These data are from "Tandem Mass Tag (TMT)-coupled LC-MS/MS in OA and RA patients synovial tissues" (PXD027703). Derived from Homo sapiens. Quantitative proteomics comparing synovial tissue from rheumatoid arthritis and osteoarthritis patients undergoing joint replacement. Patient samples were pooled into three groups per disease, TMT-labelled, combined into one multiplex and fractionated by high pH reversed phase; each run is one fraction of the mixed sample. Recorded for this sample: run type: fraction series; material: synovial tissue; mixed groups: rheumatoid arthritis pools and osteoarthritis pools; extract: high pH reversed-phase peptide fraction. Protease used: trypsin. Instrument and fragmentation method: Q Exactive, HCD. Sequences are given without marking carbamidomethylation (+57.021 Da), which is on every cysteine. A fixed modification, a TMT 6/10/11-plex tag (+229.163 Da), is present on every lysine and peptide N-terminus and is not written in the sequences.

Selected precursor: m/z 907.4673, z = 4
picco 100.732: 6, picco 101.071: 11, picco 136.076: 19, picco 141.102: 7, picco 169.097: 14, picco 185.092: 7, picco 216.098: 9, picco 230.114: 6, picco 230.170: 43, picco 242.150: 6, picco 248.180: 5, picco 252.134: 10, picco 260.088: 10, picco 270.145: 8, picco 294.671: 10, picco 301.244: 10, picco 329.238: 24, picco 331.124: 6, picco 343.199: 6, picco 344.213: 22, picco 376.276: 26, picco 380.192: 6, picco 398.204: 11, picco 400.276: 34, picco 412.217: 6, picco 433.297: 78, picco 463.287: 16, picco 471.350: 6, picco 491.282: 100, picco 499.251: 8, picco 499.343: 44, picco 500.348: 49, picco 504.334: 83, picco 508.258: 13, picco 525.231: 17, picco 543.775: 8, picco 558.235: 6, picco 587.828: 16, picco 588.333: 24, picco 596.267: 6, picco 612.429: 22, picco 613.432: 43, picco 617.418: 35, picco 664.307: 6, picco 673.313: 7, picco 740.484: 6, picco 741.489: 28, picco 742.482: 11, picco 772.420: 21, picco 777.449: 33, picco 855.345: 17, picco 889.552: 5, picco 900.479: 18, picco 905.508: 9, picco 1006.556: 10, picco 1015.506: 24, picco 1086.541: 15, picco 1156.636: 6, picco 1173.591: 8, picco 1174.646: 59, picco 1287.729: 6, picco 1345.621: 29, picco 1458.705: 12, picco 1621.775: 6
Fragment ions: 376.276 -> y1, 433.297 -> y2, 504.334 -> y3, 617.418 -> y4, 777.449 -> y5, 905.508 -> y6, 1006.556 -> y7, 1174.646 -> y9, 587.828 -> y9^2, 1287.729 -> y10, 344.213 -> b1, 491.282 -> b2, 588.333 -> b3, 772.420 -> b5, 900.479 -> b6, 1015.506 -> b7, 1086.541 -> b8, 1345.621 -> b11, 1458.705 -> b12, 1621.775 -> b13, 1156.636 -> y9-H2O, 463.287 -> a2, 141.102 -> int PA-CO, 169.097 -> int PA, 185.092 -> int PS, 216.098 -> int SQ, 230.114 -> int TQ, 242.150 -> int QL, 252.134 -> int PAT-H2O, 260.088 -> int SGD, 270.145 -> int PAT, 331.124 -> int SQD, 343.199 -> int QLT, 398.204 -> int PATQ, 525.231 -> int PPSQD, 558.235 -> int PATQC, 596.267 -> int PPSQDA, 101.071 -> imm Q, 136.076 -> imm Y, 230.170 -> whole tag
Call: NFPPSQDASGDLYTTSSQLTLPATQCLAGK
Confidence in the match: confident
Next best: none in contention
Modified residues: only the fixed ones
Calculated monoisotopic mass: 3625.8340 Da
Precursor error: +1.7 ppm
Share of listed intensity explained: 69%
Cleavages seen: 19 of 29
Observed mass: 3625.840 Da
Residues whose order the peaks leave open: P4-S5, S9-D11, T14-T20, P22-A23